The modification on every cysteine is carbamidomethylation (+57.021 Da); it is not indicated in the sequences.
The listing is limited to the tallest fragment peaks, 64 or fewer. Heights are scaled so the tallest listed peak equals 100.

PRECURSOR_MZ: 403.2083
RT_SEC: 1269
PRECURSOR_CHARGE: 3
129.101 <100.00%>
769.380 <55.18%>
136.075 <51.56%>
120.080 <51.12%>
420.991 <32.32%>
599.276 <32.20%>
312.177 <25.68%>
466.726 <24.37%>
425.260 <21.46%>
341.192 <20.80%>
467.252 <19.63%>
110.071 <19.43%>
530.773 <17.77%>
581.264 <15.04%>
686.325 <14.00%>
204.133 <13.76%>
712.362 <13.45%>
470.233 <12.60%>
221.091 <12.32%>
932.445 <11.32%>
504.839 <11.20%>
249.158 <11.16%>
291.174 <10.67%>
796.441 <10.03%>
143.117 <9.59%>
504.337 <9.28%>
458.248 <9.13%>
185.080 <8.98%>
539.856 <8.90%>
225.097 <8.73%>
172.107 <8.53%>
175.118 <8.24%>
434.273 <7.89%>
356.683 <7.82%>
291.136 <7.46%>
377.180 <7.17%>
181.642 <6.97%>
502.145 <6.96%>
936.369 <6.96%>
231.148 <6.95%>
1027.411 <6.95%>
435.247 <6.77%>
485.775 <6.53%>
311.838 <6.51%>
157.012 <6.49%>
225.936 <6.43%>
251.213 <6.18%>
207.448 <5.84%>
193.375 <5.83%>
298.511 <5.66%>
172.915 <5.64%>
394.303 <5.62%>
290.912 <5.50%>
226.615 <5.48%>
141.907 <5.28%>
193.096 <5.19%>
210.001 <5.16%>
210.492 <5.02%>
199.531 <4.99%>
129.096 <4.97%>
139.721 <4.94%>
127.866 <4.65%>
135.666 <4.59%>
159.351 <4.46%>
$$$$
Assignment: FKYGIEEHGK (very strong)
Mods: none
Molecular formula: C56H82N14O16
Bond coverage: 8 of 9
Measured neutral mass: 1206.603 Da
Fragment matches: 110.071 is imm H | 120.080 is imm F | 129.101 is y1-H2O | 136.075 is imm Y | 193.096 is internal-YG-CO | 204.133 is y2 | 221.091 is internal-YG | 226.615 is y4-H2O++ | 291.136 is y5-H2O++ | 341.192 is y3 | 356.683 is y6++ | 466.726 is y8++ | 470.233 is y4 | 530.773 is y9++ | 581.264 is y5-H2O | 599.276 is y5 | 712.362 is y6 | 769.380 is y7 | 932.445 is y8

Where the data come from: The sample is from Homo sapiens. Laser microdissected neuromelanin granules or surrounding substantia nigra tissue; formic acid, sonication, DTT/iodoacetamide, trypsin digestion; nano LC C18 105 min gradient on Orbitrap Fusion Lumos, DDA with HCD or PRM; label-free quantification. Protein cleavage by trypsin. How were the spectra acquired? On Orbitrap Fusion Lumos, using HCD.